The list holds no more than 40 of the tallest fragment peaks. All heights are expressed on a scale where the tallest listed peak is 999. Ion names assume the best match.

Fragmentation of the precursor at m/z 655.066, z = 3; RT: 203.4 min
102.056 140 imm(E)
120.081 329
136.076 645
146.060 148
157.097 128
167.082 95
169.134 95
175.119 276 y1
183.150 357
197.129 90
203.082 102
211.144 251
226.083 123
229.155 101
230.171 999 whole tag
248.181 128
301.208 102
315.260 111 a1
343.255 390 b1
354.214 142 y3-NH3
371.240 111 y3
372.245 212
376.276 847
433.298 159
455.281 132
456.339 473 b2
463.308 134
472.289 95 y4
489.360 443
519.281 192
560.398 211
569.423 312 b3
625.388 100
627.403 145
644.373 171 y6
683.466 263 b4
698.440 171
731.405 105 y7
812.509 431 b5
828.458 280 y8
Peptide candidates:
1. [TMT6plex]-LILNEPLLPSTATPVR [very high]
PTMs: a TMT 6/10/11-plex tag on the N-terminus
Molecular formula: C87[13C]4H156N21[15N]O25
Explained intensity: 44%
Protein: RanBD1 domain-containing protein (EHUX00137_LOCUS7951, A0A7S3RV38)
Protein positions: 35-50
Taxon: Emiliania huxleyi
Measured neutral mass: 1962.176 Da

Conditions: Taxon: Emiliania huxleyi. Digest: trypsin. Fragmentation was carried out by HCD, with Q Exactive HF as the instrument.